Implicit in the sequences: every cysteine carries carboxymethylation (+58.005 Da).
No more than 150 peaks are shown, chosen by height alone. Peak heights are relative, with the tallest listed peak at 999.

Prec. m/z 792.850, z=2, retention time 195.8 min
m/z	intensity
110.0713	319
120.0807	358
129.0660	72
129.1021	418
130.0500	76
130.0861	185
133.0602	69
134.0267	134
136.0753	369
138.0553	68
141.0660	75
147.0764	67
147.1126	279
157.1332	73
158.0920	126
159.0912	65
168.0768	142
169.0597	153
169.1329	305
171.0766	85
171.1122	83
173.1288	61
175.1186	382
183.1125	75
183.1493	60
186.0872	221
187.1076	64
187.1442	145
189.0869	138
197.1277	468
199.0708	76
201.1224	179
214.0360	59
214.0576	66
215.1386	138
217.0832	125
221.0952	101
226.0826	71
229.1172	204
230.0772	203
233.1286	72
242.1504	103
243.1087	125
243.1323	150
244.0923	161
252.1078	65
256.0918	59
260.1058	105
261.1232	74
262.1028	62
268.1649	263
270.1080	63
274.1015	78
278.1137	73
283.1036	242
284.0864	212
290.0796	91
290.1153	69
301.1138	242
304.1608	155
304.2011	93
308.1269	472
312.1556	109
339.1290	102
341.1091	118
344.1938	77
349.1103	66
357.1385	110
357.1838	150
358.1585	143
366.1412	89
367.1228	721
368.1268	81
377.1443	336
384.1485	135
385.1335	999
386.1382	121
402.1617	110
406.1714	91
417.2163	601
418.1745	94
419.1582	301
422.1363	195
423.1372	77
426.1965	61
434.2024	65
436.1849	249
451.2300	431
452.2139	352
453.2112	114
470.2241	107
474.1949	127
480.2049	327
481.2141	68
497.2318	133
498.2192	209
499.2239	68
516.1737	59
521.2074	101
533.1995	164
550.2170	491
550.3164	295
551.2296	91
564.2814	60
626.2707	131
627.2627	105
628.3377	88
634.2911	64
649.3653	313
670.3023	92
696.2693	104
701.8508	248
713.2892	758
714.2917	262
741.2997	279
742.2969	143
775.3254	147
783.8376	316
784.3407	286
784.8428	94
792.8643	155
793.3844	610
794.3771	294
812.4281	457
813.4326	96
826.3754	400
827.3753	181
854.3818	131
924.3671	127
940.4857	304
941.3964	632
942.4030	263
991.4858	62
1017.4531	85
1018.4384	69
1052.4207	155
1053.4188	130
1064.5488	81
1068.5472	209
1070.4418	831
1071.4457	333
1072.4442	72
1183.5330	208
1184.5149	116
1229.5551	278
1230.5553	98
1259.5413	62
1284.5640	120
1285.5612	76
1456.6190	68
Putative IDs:
- QGDTLEDIYNQCK, 0.99
PTMs: only the fixed ones
Theoretical neutral mass: 1583.6774 Da
Matched intensity: 51%
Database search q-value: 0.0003
Interpreted peaks:
  385.1335 b4-17
  1070.4418 y8
  713.2892 y5
  941.3964 y7
  308.1269 y2
  197.1277 internal TL-18
  129.1021 y1-18
  826.3754 y6
  136.0753 immonium Y
  1071.4457 y8 isotope
  783.8376 precursor-18^2+
  419.1582 y3-17
  784.3407 precursor-18^2+ isotope
  741.2997 b7-18
  147.1126 y1
  942.4030 y7 isotope
  714.2917 y5 isotope
  436.1849 y3
  283.1036 b3-18
  301.1138 b3
  186.0872 b2
  284.0864 b3-17
  498.2192 b5-17
  1183.5330 y9
  229.1172 internal DI
  130.0861 y1-17
  827.3753 y6 isotope
  201.1224 internal DI-28
  533.1995 y4-17
  169.0597 b2-17
  243.1323 internal LE
  187.1442 internal TL-28
  742.2969 b7-18 isotope
  358.1585 internal LED
  168.0768 b2-18
  215.1386 internal TL
  189.0869 internal DT-28
  384.1485 b4-18
  497.2318 b5-18
  626.2707 b6-18
  854.3818 b8-18
  924.3671 y7-17
  158.0920 a2
  243.1087 internal NQ
  217.0832 internal DT
  386.1382 b4-17 isotope
  1284.5640 y10
  402.1617 b4
  627.2627 b6-17
  696.2693 y5-17
  418.1745 y3-18
  784.8428 precursor-18^2+ 2nd isotope
  406.1714 internal YNQ
  290.0796 internal QC
  1017.4531 b9-18
  274.1015 internal GDT
  1285.5612 y10 isotope
  199.0708 internal DT-18
  278.1137 internal YN
  1072.4442 y8 2nd isotope
  290.1153 y2-18
  1018.4384 b9-17
  499.2239 b5-17 isotope
  1456.6190 y12
  1259.5413 b11-18
  256.0918 internal GDT-18

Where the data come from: Organisms in this study: Callithrix jacchus and Mus musculus. Sample conditions: health: normal; time: adult; extract: postsynaptic density fraction. Digested with trypsin. Acquisition: HCD on Q Exactive HF-X.